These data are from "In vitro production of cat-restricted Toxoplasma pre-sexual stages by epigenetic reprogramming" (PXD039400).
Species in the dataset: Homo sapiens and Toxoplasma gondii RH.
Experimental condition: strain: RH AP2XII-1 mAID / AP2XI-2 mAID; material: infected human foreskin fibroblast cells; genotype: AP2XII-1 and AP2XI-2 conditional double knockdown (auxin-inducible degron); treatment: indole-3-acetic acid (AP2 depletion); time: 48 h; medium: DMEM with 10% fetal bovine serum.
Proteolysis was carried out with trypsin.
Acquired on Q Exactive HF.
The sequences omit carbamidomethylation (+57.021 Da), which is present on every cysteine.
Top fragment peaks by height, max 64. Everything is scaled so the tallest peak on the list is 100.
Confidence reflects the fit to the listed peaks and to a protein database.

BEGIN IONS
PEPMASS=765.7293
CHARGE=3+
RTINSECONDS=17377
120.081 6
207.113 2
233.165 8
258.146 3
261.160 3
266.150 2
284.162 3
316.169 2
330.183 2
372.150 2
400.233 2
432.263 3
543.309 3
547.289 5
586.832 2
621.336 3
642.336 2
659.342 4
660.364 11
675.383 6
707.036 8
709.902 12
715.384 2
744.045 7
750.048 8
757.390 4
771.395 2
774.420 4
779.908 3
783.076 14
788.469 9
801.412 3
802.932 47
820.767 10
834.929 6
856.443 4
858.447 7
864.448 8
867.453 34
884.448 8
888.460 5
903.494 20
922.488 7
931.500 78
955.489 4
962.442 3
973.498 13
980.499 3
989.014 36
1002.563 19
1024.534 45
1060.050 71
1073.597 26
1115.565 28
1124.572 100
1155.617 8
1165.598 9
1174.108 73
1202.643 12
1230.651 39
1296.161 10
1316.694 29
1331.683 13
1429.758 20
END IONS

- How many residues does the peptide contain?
  19 residues.

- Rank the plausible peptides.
  #1 FLSFNQELNEAVDLKDWVK (prob. 0.99)

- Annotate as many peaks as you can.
  immonium F 120.081
a2 233.165
b2 261.160
b3-H2O 330.183
y3 432.263
y4 547.289
y5 675.383
y12++ 715.384
y13-NH3++ 771.395
y13++ 779.908
y6 788.469
y14-H2O++ 834.929
y7 903.494
y8 1002.563
y9 1073.597
y10 1202.643
y11 1316.694
y12 1429.758